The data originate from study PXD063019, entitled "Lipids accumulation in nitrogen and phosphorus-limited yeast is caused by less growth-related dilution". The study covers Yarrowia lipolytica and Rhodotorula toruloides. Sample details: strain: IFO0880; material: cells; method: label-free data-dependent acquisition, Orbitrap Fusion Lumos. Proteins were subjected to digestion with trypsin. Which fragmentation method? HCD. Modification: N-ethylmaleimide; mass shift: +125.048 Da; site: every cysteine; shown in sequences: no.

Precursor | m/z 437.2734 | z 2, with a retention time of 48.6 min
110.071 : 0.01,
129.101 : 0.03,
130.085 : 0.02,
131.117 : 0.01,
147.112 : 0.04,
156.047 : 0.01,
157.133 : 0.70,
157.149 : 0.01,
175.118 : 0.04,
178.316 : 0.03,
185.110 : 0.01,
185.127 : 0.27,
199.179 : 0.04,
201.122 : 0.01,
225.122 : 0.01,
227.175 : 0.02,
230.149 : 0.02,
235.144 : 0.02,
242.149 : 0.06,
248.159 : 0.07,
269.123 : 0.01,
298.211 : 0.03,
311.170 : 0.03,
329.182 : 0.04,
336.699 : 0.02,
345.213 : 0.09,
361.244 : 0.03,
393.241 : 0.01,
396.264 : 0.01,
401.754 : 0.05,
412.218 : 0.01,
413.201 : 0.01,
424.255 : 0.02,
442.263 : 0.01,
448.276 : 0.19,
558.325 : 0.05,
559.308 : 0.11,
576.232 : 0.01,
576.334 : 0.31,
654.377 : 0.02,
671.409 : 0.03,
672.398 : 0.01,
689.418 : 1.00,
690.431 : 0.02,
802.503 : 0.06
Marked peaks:
y1-H2O: 129.101
y1-NH3: 130.085
y1: 147.112
a2: 157.133
b2: 185.127
internal-LL-CO: 199.179
internal-SL: 201.122
internal-LL: 227.175
y2-H2O: 230.149
internal-LQ: 242.149
y2: 248.159
b3: 298.211
internal-LQS-H2O: 311.170
internal-LQS: 329.182
y6-NH3^2: 336.699
y6^2: 345.213
y3: 361.244
y7-NH3^2: 393.241
y7^2: 401.754
internal-LLQS: 442.263
y4: 448.276
y5-H2O: 558.325
y5-NH3: 559.308
y5: 576.334
y6-H2O: 671.409
y6-NH3: 672.398
y6: 689.418
y7: 802.503
Proposed peptides:
1. ALLQSLTK: firm
Elemental formula: C39H72N10O12; Monoisotopic mass: 872.5331 Da; Precursor error: -1.0 ppm; Matched intensity: 93%; Cleavages seen: 7 of 7; Observed mass: 872.532 Da; Order not shown by the fragments: none